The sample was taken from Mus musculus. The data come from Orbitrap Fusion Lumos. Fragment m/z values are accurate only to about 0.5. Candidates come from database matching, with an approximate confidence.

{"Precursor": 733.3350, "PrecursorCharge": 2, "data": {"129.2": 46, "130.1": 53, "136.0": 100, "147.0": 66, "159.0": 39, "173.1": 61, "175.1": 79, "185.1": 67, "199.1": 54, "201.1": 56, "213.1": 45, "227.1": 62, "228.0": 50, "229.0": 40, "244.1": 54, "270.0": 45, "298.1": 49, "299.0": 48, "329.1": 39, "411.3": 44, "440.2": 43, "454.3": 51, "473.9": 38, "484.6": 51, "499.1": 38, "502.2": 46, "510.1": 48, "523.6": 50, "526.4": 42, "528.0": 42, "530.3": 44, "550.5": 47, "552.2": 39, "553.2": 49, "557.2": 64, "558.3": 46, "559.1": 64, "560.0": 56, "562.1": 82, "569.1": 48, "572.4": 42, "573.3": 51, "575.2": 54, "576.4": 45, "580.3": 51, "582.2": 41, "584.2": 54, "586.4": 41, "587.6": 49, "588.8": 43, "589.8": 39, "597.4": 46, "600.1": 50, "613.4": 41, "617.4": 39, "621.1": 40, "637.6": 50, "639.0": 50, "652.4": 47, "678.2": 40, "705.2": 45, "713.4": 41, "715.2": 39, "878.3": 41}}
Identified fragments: 147.0 is y1 +K, 244.1 is y2 +P, 173.1 is b2 +GD, 621.1 is b6, 678.2 is b7 +G, 580.3 is b7-H3PO4
Best match: GDT[Phospho]GLPGFPGSVGPK - speculative or GDTGLPGFPGS[Phospho]VGPK - speculative
The site of the modification is ambiguous.
Precursor neutral mass: 1464.655 Da